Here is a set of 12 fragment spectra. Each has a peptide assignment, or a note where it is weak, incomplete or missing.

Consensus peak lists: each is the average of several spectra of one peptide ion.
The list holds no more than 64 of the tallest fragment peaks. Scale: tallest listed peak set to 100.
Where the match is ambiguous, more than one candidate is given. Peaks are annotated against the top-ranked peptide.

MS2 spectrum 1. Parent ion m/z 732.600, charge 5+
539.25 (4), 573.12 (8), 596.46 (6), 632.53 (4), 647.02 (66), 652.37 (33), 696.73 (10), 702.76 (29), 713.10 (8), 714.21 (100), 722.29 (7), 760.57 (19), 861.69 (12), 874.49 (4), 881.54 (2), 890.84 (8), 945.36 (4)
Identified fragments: y8^2 647.02 | y9^2 696.73 | y16^3 714.21 | y20^3 861.69 | b9^2 652.37 | b11^2 760.57 | y2-H2O 596.46
Peptide call: [+304.2054]-VLLSIC[+57.0215]SLLTDPNPDDPLVPEIAHMYK[+304.2054]
Match confidence: 60%

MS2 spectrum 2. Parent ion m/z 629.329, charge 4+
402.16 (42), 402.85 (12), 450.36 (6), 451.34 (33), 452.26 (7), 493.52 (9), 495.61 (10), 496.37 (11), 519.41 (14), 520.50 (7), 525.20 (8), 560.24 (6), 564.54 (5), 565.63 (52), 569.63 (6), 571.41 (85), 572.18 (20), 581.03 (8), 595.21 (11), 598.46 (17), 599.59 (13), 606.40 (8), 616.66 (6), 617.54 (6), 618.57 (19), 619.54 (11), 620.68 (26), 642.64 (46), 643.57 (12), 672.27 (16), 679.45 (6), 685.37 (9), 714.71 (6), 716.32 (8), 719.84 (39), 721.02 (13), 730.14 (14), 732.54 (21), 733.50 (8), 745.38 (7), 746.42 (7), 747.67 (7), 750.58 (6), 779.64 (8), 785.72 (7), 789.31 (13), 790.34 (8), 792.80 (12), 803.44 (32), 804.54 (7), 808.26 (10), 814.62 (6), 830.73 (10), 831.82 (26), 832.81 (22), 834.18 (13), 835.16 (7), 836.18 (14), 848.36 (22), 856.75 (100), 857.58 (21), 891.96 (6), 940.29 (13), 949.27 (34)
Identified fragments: y8 848.36 | y9^2 493.52 | y13^2 679.45 | y14^2 730.14 | y15^2 779.64 | y16^2 808.26 | y17^2 856.75 | y17^3 571.41 | y18^2 891.96 | y19^2 949.27 | b2 519.41 | b3 618.57 | b4 732.54 | b5 803.44 | b14^2 834.18 | b4 isotope 733.50 | b5 isotope 804.54
Peptide call: [+304.2054]-DVVNAPGVTADVSHMDTGAVVR
Match confidence: 99%
Matched intensity: 38%
Species: Arabidopsis thaliana

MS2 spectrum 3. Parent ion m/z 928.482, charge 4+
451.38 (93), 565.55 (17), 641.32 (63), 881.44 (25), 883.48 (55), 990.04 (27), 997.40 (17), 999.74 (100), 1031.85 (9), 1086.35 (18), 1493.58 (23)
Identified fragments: y1 451.38 | y12^2 883.48 | b12-NH3 1493.58
Peptide call: [+304.2054]-ATIANMSPEYGATMGFFPVDHVTLEYLK[+304.2054]
Match confidence: 60%

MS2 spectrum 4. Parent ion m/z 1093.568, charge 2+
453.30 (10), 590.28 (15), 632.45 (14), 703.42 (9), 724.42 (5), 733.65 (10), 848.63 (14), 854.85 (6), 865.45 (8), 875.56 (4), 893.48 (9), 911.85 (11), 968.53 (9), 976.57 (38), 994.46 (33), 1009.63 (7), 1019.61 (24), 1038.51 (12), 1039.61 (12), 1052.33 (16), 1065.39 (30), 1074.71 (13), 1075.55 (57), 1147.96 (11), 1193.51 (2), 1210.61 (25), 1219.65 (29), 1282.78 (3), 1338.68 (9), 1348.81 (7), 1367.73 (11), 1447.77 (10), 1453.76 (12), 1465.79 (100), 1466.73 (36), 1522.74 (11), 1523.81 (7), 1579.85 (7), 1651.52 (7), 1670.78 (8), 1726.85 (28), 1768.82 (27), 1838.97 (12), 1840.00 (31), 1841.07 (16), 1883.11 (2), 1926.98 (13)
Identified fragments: y10 1038.51 | y12 1210.61 | y14 1338.68 | y15 1453.76 | y18 1768.82 | b3 632.45 | b4 733.65 | b5 848.63 | b7 976.57 | b10 1219.65 | b12 1465.79 | b13 1522.74 | b14 1579.85 | b15 1726.85 | b16 1840.00 | b17 1926.98 | y5-NH3 590.28 | y7-H2O 703.42 | y12-NH3 1193.51 | b11-H2O 1348.81 | b12-H2O 1447.77 | b12 isotope 1466.73 | b13 isotope 1523.81 | b16 isotope 1841.07
Peptide call: [+304.2054]-LVDTN[+0.9840]GAGDAFVGGFLSQL
Match confidence: 99%
Matched intensity: 61%
Species: Arabidopsis thaliana

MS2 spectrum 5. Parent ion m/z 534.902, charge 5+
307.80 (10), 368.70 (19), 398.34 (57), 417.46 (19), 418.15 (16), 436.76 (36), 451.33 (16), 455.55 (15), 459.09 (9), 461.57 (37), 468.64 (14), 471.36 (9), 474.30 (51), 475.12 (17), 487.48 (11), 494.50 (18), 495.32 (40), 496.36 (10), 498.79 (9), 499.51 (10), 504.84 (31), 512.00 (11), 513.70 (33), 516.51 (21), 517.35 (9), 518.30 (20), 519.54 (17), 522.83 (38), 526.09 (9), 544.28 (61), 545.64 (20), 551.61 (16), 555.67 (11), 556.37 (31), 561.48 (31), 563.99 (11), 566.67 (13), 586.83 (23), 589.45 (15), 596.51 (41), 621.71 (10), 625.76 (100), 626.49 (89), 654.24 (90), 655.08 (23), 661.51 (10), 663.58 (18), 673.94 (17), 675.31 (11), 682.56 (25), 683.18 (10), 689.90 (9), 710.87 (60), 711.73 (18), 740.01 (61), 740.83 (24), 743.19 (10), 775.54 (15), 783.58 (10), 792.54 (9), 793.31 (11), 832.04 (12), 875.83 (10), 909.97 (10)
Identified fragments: y10^2 544.28 | y11^2 625.76 | y12^2 682.56 | y13^2 740.01 | y14^2 775.54 | y15^2 832.04 | b3^2 461.57 | b4^2 504.84 | b5^2 561.48 | b8^2 710.87 | b9^2 792.54
Peptide call: [+304.2054]-K[+304.2054]LASLADLYVNDAFGTAHR
Match confidence: 90%
Matched intensity: 29%

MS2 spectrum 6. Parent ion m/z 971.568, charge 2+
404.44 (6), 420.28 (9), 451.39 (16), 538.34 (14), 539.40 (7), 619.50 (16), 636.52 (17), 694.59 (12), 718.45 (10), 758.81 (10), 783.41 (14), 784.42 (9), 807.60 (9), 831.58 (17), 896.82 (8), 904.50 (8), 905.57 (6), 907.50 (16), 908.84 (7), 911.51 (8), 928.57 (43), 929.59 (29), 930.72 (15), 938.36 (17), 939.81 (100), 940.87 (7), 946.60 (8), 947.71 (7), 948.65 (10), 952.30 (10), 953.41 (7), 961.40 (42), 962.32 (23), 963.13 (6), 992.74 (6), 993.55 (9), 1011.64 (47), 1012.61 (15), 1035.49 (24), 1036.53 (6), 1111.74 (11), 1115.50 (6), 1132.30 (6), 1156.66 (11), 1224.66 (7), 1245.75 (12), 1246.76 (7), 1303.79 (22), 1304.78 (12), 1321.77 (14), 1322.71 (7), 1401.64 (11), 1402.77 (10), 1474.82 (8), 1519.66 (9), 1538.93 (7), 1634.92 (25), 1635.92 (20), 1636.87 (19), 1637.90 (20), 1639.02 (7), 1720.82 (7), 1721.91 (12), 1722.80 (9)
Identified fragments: y1 451.39 | y5 907.50 | y7 1111.74 | y8 1224.66 | y11 1538.93 | b1 404.44 | b4 718.45 | b5 831.58 | b7 1035.49 | b8-NH3 1115.50 | b11-NH3 1474.82 | b7 isotope 1036.53
Peptide call: [+304.2054]-VANEIGFPVM[+15.9949]IK[+304.2054]
Match confidence: 90%
Matched intensity: 14%
Species: Arabidopsis thaliana

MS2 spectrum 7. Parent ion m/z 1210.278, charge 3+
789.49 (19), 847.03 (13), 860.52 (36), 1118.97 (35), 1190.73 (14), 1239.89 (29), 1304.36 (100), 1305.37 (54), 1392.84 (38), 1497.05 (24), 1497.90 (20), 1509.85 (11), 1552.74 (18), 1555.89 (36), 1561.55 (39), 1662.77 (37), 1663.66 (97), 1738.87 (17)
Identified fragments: y10 1392.84 | y11 1555.89 | y12^2 847.03 | b5 789.49 | b6 860.52 | b19^2 1118.97 | b21^2 1239.89 | b22^2 1304.36 | b26^2 1497.05 | b27^2 1561.55 | b27-NH3^2 or b27-H2O^2 1552.74
Peptide call: [+304.2054]-QAITAAGTGC[+57.0215]MAALDAEHYLQEIGSQEGK[+304.2054]
Match confidence: 90%
Matched intensity: 61%
Species: Arabidopsis thaliana

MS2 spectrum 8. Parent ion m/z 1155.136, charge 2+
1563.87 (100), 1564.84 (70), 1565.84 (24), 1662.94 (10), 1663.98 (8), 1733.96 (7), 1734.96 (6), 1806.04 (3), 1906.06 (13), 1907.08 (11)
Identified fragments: y15 1563.87 | y16 1662.94 | y17 1733.96 | y19 1906.06 | y15 isotope 1564.84 | y16 isotope 1663.98 | y17 isotope 1734.96 | y19 isotope 1907.08
Peptide call: [+304.2054]-VTAAVPSGASTGIYEALELR
Match confidence: 60%

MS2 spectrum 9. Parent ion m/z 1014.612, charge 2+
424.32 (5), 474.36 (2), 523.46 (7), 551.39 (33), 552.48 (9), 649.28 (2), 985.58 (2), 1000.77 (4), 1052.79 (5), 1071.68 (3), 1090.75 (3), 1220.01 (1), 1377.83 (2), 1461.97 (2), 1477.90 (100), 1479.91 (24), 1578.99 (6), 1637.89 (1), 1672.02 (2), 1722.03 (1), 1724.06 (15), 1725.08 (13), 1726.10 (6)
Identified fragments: y4 474.36 | y10 1052.79 | y14 1477.90 | b2 551.39 | b7-H2O 1071.68 | b14-NH3 1724.06 | a1 424.32 | a2 523.46 | b2 isotope 552.48 | b14-NH3 isotope 1725.08
Peptide call: [+304.2054]-FVPNITIGPLVVDALR
Match confidence: 60%

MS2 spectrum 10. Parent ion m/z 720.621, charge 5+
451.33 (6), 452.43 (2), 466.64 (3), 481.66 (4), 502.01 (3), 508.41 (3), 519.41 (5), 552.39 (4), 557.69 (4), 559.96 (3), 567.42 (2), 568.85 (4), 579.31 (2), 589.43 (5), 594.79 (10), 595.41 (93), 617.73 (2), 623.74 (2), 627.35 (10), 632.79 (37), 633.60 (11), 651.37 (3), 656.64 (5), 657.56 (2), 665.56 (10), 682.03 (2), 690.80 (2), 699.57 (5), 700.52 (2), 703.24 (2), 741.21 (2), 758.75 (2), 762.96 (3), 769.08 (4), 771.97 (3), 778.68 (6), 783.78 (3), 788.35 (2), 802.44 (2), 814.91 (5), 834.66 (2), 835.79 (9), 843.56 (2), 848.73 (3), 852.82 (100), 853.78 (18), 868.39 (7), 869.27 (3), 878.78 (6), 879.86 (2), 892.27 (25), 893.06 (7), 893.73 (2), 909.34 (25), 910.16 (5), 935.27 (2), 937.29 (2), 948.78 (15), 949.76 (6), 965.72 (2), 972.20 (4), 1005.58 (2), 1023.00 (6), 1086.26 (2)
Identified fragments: y1 451.33 | y2 552.39 | y3 699.57 | y9^2 627.35 | y13^2 852.82 | y14^2 909.34 | b10^2 665.56 | b13^2 835.79 | b14^2 892.27 | b15^2 948.78 | y1 isotope 452.43 | y3 isotope 700.52
Peptide call: [+304.2054]-IHSENTGNTAILNLLPLLQGNVGLIFTK[+304.2054]
Match confidence: 90%
Matched intensity: 40%
Species: Arabidopsis thaliana

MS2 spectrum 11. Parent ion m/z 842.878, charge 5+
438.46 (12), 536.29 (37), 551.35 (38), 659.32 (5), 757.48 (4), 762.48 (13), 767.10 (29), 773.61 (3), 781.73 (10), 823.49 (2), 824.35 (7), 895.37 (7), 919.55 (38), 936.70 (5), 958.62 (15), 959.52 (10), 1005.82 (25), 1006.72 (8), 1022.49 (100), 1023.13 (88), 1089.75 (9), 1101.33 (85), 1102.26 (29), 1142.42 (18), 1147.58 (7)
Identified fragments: y6 757.48 | y15^2 895.37 | y19^2 1101.33 | y21^3 824.35 | y24^3 919.55 | y27^3 1022.49 | b2 551.35 | b4 762.48 | b5^2 438.46 | b7 1089.75 | b16^2 1005.82 | b6-H2O 958.62 | b6-H2O isotope 959.52
Peptide call: [+304.2054]-FVPNITIGPLVVDALRPVTDLPLDVHLMIVEPEQR
Match confidence: 90%
Matched intensity: 60%
Species: Arabidopsis thaliana

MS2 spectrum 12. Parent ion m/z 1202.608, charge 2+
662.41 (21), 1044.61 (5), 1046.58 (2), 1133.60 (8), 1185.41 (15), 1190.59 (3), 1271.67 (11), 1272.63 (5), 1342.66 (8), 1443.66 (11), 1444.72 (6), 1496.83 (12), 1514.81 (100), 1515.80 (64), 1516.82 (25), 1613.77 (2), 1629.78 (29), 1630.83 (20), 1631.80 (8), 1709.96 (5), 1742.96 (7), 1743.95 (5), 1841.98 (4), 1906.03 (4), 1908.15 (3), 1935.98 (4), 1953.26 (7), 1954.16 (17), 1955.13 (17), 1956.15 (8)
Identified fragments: y8 1271.67 | y9 1342.66 | y10 1443.66 | y11 1514.81 | y12 1629.78 | y13 1742.96 | y14 1906.03 | b3 662.41 | b8 1133.60 | b9 1190.59 | b13 1709.96 | b15 1954.16 | y11-H2O 1496.83 | b7-H2O 1044.61 | b15-H2O 1935.98 | y8 isotope 1272.63 | y10 isotope 1444.72 | y11 isotope 1515.80 | y12 isotope 1630.83 | y13 isotope 1743.95 | b15 isotope 1955.13
Peptide call: [+304.2054]-GHYLN[+0.9840]ATAGTC[+57.0215]EEMIK[+304.2054]
Match confidence: 99%
Matched intensity: 83%

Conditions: Species of origin: Arabidopsis thaliana. Fragmentation was carried out by CID. Fragment tolerance: 0.5 m/z.